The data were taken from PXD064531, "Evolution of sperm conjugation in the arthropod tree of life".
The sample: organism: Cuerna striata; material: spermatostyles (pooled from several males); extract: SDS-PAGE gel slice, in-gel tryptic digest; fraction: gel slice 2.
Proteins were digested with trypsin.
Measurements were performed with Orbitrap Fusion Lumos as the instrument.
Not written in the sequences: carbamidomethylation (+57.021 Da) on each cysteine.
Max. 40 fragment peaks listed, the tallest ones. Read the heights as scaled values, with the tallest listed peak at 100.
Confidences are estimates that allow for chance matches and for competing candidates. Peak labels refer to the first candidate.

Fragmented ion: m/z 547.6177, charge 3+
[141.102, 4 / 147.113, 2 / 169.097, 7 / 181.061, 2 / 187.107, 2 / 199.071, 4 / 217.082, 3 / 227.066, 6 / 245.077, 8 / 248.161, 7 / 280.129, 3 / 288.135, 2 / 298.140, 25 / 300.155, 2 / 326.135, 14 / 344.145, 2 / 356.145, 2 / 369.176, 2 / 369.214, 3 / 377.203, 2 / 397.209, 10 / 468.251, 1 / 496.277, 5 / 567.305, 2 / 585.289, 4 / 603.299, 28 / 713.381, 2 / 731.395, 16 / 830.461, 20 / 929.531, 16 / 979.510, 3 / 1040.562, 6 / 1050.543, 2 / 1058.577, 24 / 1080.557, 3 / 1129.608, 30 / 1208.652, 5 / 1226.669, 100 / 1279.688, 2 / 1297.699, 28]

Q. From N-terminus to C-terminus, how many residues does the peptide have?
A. Residues: 15.

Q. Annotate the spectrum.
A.
147.113 y1
248.161 y2
377.203 y3
603.299 y5
731.395 y6
830.461 y7
929.531 y8
1058.577 y9
1129.608 y10
1226.669 y11
1297.699 y12
245.077 b2
344.145 b3
585.289 y5-H2O
713.381 y6-H2O
1040.562 y9-H2O
1208.652 y11-H2O
1279.688 y12-H2O
227.066 b2-H2O
326.135 b3-H2O
217.082 a2
141.102 AP-CO internal
169.097 AP internal
280.129 PAE-H2O internal
298.140 PAE internal
300.155 AEV internal
356.145 PEE internal
369.176 APAE internal
397.209 PAEV internal
496.277 PAEVV internal

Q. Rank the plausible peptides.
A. EDVAPAEVVKPEETK (secure, 99%)

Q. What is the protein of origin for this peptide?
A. Uncharacterized protein (g.30520, A0A1B6EWJ2, Cuerna arida), residues 184 to 198 (not unique: other genes encoding it, 1).